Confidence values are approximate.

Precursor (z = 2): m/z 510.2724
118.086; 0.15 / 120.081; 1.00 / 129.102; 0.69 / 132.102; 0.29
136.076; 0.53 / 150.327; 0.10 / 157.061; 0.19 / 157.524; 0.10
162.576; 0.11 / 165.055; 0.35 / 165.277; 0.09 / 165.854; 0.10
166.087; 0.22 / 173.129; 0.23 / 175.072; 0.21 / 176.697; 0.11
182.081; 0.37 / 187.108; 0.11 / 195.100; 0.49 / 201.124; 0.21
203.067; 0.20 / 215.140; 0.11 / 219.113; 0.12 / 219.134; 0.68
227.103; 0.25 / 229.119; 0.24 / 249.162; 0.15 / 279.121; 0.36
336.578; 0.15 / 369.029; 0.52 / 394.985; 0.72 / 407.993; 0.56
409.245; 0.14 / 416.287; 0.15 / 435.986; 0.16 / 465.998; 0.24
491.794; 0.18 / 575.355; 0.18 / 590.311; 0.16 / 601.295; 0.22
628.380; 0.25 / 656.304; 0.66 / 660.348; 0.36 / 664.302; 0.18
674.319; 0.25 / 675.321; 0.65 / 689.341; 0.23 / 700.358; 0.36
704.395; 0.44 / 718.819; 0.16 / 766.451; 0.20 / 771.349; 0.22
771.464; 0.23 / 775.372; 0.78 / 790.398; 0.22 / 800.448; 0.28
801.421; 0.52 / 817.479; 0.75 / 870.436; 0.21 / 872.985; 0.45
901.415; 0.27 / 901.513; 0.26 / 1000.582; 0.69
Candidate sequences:
  SDLERVTSL, probability 99%
Molecular formula: C42H74N12O17
Calculated mass: 1018.5295 Da
Error: +0.7 ppm
Matched intensity: 24%
Protein's organism: Homo sapiens
Ions assigned:
118.086; 0.15 = ? / 120.081; 1.00 = ? / 129.102; 0.69 = ? / 132.102; 0.29 = y1
136.076; 0.53 = ? / 150.327; 0.10 = ? / 157.061; 0.19 = ? / 157.524; 0.10 = ?
162.576; 0.11 = ? / 165.055; 0.35 = ? / 165.277; 0.09 = ? / 165.854; 0.10 = ?
166.087; 0.22 = ? / 173.129; 0.23 = ? / 175.072; 0.21 = a2 / 176.697; 0.11 = ?
182.081; 0.37 = ? / 187.108; 0.11 = ? / 195.100; 0.49 = ? / 201.124; 0.21 = y2-18
203.067; 0.20 = b2 / 215.140; 0.11 = ? / 219.113; 0.12 = ? / 219.134; 0.68 = y2
227.103; 0.25 = ? / 229.119; 0.24 = ? / 249.162; 0.15 = ? / 279.121; 0.36 = ?
336.578; 0.15 = ? / 369.029; 0.52 = ? / 394.985; 0.72 = ? / 407.993; 0.56 = ?
409.245; 0.14 = y7^2 / 416.287; 0.15 = ? / 435.986; 0.16 = ? / 465.998; 0.24 = ?
491.794; 0.18 = ? / 575.355; 0.18 = y5 / 590.311; 0.16 = ? / 601.295; 0.22 = b5
628.380; 0.25 = ? / 656.304; 0.66 = ? / 660.348; 0.36 = ? / 664.302; 0.18 = ?
674.319; 0.25 = ? / 675.321; 0.65 = ? / 689.341; 0.23 = ? / 700.358; 0.36 = b6
704.395; 0.44 = y6 / 718.819; 0.16 = ? / 766.451; 0.20 = ? / 771.349; 0.22 = ?
771.464; 0.23 = ? / 775.372; 0.78 = ? / 790.398; 0.22 = ? / 800.448; 0.28 = y7-17
801.421; 0.52 = b7 / 817.479; 0.75 = y7 / 870.436; 0.21 = b8-18 / 872.985; 0.45 = ?
901.415; 0.27 = ? / 901.513; 0.26 = ? / 1000.582; 0.69 = ?

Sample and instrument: Sample source (organism): Homo sapiens. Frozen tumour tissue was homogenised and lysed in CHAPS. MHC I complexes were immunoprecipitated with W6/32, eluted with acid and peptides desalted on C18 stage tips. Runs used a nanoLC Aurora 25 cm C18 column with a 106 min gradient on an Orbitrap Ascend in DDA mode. The sample: material: primary tumor tissue (colon); clinical group: colorectal adenocarcinoma; extract: HLA class I peptides (W6/32 immunoprecipitation). The peptides were analyzed without enzymatic digestion. Mass spectrometer: Orbitrap Ascend.